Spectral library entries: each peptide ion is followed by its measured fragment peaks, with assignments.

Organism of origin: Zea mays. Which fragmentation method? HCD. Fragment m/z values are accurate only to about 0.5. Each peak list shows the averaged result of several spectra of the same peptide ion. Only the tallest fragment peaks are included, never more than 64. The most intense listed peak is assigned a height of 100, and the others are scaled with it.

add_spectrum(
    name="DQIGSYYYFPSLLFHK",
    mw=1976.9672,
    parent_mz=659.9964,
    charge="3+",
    x=np.array([209.1, 223.1, 226.2, 244.1, 284.2, 294.2, 297.3, 414.3, 426.2, 486.3, 540.4, 544.4, 558.4, 634.3, 677.3, 713.5, 726.4, 814.5, 823.6, 841.6, 842.6, 970.6, 988.6, 1151.7, 1152.7, 1314.7, 1315.8]),
    y=np.array([9, 6, 12, 70, 22, 6, 3, 8, 6, 3, 5, 11, 7, 7, 6, 8, 5, 3, 11, 100, 41, 5, 41, 33, 18, 11, 9]),
    label=["", "", "b2-H2O", "b2", "y2", "", "", "b4", "", "", "", "y4", "", "", "", "", "y6-H2O", "", "y7-H2O", "y7", "y7 13C", "y8-H2O", "y8", "y9", "y9 13C", "y10", "y10 13C"]
)
Confidence in the match: near certain

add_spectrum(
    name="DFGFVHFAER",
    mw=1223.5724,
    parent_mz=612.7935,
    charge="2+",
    x=np.array([235.1, 237.2, 263.1, 285.2, 352.2, 375.3, 441.3, 468.3, 523.3, 560.4, 573.5, 599.4, 659.4, 660.4, 758.5, 759.5, 850.5, 905.6, 962.6, 963.6]),
    y=np.array([71, 7, 29, 9, 6, 19, 4, 4, 12, 4, 2, 3, 100, 28, 55, 20, 3, 14, 47, 21]),
    label=["a2", "", "b2", "", "b6^2+", "y3", "", "", "", "", "", "", "y5", "y5 13C", "y6", "y6 13C", "b7", "y7", "y8", "y8 13C"]
)
Confidence in the match: near certain

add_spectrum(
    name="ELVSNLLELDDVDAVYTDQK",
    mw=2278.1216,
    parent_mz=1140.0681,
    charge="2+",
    x=np.array([129.4, 136.0, 147.1, 202.1, 215.2, 243.1, 244.2, 257.2, 258.2, 275.3, 315.2, 324.3, 341.3, 342.3, 356.4, 383.3, 390.3, 411.2, 414.3, 427.2, 428.3, 444.4, 491.4, 492.3, 508.3, 522.3, 525.3, 526.4, 527.4, 539.3, 540.4, 543.4, 557.4, 611.5, 615.4, 621.4, 636.4, 638.5, 639.5, 654.4, 655.4, 656.4, 657.4, 670.4, 724.5, 752.4, 753.5, 769.6, 824.5, 825.6, 939.5, 940.5, 1038.5, 1039.7, 1153.6, 1154.6, 1268.7, 1269.6, 1381.7, 1382.8, 1510.8, 1511.8, 1623.9, 1624.9]),
    y=np.array([14, 12, 11, 17, 29, 35, 10, 11, 21, 21, 22, 17, 11, 13, 12, 12, 20, 14, 12, 11, 11, 11, 46, 14, 20, 11, 13, 15, 12, 13, 14, 11, 15, 13, 11, 11, 13, 39, 29, 100, 30, 30, 13, 11, 10, 14, 29, 11, 30, 15, 26, 13, 19, 11, 20, 10, 44, 23, 35, 25, 43, 35, 35, 22]),
    label=["", "", "y1", "", "a2", "b2", "", "y2-H2O", "y2-NH3", "y2", "", "b3-H2O", "", "b3", "", "", "y3", "b4-H2O", "", "", "", "", "y4", "y4 13C", "", "", "b5-H2O", "b5-NH3", "", "", "", "b5", "", "", "", "", "y5-H2O", "b6-H2O", "", "y5", "y5 13C", "b6", "b6 13C", "", "", "b7-NH3", "y6", "b7", "y7", "y7 13C", "y8", "y8 13C", "y9", "", "y10", "y10 13C", "y11", "y11 13C", "y12", "y12 13C", "y13", "y13 13C", "y14", "y14 13C"]
)
Confidence in the match: near certain

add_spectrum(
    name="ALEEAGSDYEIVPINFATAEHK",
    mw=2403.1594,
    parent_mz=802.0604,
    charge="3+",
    x=np.array([136.0, 157.1, 183.2, 185.1, 211.2, 241.2, 243.2, 259.2, 266.2, 284.2, 293.2, 312.2, 314.2, 325.2, 330.2, 331.2, 395.3, 406.3, 408.2, 442.3, 443.3, 484.3, 495.3, 543.4, 552.3, 553.3, 564.5, 571.3, 585.4, 605.4, 606.3, 613.8, 623.4, 656.4, 657.4, 665.4, 734.4, 736.4, 752.4, 773.5, 844.5, 845.5, 865.5, 881.5, 917.5, 918.5, 936.5, 981.6, 994.5, 999.5, 1030.6, 1047.4, 1065.5, 1066.4, 1109.6, 1110.7, 1127.7, 1128.6, 1129.7, 1226.7, 1227.7, 1228.7, 1339.8, 1340.8]),
    y=np.array([9, 27, 15, 19, 6, 5, 7, 6, 4, 9, 6, 5, 6, 7, 6, 4, 4, 4, 5, 5, 5, 6, 4, 4, 5, 4, 20, 4, 10, 5, 4, 4, 5, 10, 4, 4, 4, 6, 4, 5, 6, 4, 4, 4, 19, 13, 5, 7, 5, 4, 7, 4, 10, 4, 8, 8, 100, 50, 13, 19, 10, 4, 7, 5]),
    label=["immonium Y", "a2", "", "b2", "", "", "", "", "y2-H2O", "y2", "y5^2+", "", "b3", "", "", "", "y3-H2O", "", "", "", "b4", "y4", "", "", "", "", "y10^2+", "b6", "y5", "", "", "", "", "y6", "y6 13C", "", "", "", "", "b8", "", "", "", "", "y8", "y8 13C", "b9", "y18^2+", "", "", "y9", "b10-H2O", "b10", "b10 13C", "y10-H2O", "y20^2+", "y10", "y10 13C", "", "y11", "y11 13C", "", "y12", "y12 13C"]
)
Confidence in the match: near certain

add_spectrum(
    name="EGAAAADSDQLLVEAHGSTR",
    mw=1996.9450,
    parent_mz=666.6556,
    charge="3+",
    x=np.array([141.2, 185.2, 187.1, 200.2, 212.1, 213.1, 214.3, 240.1, 244.2, 258.1, 311.2, 313.3, 331.3, 354.3, 400.3, 420.3, 444.3, 480.4, 515.4, 557.4, 558.4, 597.6, 628.4, 629.4, 638.5, 639.5, 660.5, 672.4, 698.5, 743.5, 757.5, 758.5, 764.6, 800.1, 835.6, 836.5, 843.5, 856.5, 857.5, 866.6, 871.1, 951.7, 969.6, 970.6, 1082.7, 1083.7, 1210.8, 1211.8]),
    y=np.array([8, 8, 22, 9, 16, 7, 9, 13, 12, 26, 55, 4, 12, 7, 8, 28, 9, 5, 3, 41, 9, 15, 41, 12, 9, 5, 4, 7, 5, 8, 81, 23, 30, 45, 25, 12, 8, 92, 29, 4, 11, 5, 100, 33, 33, 16, 10, 5]),
    label=["", "", "b2", "", "", "", "", "b3-H2O", "", "b3", "b4-H2O", "", "", "", "b5", "y4", "", "", "b11^2+", "y5", "y5 13C", "", "y6", "y6 13C", "", "", "", "", "", "", "y7", "y7 13C", "y14^2+", "y15^2+", "y16^2+", "", "", "y8", "y8 13C", "", "y17^2+", "y9-H2O", "y9", "y9 13C", "y10", "y10 13C", "y11", "y11 13C"]
)
Confidence in the match: near certain

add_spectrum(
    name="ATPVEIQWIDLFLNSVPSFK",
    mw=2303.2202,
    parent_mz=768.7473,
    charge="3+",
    x=np.array([129.1, 183.1, 300.1, 326.1, 343.1, 350.2, 377.2, 381.1, 412.2, 415.2, 460.2, 478.2, 479.2, 491.3, 498.2, 525.3, 577.3, 593.3, 639.3, 664.3, 690.4, 753.4, 754.4, 761.3, 785.4, 866.4, 891.5, 982.5, 983.5, 1021.5, 1038.5, 1039.5, 1151.6, 1241.6, 1266.7, 1267.6]),
    y=np.array([7, 2, 4, 23, 2, 3, 5, 9, 3, 6, 9, 100, 25, 4, 8, 4, 10, 5, 3, 13, 2, 16, 7, 7, 3, 6, 21, 11, 3, 3, 14, 9, 3, 3, 11, 8]),
    label=["y1-H2O", "", "", "", "", "", "", "y3", "", "", "y4-H2O", "y4", "y4 13C", "", "b5", "", "y5", "b6-H2O", "", "y6", "y12^2+", "", "", "y7-NH3", "", "", "y8", "", "", "", "y9 or b9", "", "y10", "", "y11 or b11", ""]
)
Confidence in the match: near certain